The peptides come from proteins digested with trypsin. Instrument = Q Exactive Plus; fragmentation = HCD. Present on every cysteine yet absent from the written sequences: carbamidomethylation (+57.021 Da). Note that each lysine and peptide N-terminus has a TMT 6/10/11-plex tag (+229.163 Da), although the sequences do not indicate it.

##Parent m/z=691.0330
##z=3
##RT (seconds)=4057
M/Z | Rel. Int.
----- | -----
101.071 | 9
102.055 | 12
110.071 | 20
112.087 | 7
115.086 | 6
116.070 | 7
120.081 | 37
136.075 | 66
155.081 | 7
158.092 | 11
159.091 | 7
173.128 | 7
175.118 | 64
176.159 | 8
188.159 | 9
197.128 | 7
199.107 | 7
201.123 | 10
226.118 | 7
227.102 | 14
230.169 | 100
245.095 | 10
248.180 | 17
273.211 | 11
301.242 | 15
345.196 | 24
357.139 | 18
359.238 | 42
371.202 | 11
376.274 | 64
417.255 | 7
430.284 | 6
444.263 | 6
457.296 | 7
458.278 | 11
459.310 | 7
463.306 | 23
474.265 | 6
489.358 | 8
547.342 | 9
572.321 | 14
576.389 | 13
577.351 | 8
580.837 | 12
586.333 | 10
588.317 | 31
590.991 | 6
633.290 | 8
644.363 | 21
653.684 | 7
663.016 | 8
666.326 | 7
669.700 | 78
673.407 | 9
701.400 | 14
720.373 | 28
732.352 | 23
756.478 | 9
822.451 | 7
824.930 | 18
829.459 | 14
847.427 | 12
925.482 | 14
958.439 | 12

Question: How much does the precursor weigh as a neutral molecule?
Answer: Result 2070.077 Da; calc: (m/z − 1.00728) × 3.

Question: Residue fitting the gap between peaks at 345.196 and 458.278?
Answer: The distance between the peaks is 113.082, which fits the residue mass of leucine or isoleucine (L/I), 113.084.

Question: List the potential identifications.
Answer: DLFDM[Oxidation]KPFEDALR [confident]

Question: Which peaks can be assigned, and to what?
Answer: {"imm. E": 102.06, "imm. R-NH3": 112.09, "imm. F": 120.08, "y1-NH3": 158.09, "y1": 175.12, "cleaved tag": 230.17, "b1": 345.20, "y3": 359.24, "a2": 430.28, "b2": 458.28, "y4": 474.27, "a3": 577.35, "prec-CH4SO³⁺": 669.70, "b4": 720.37, "y7": 847.43}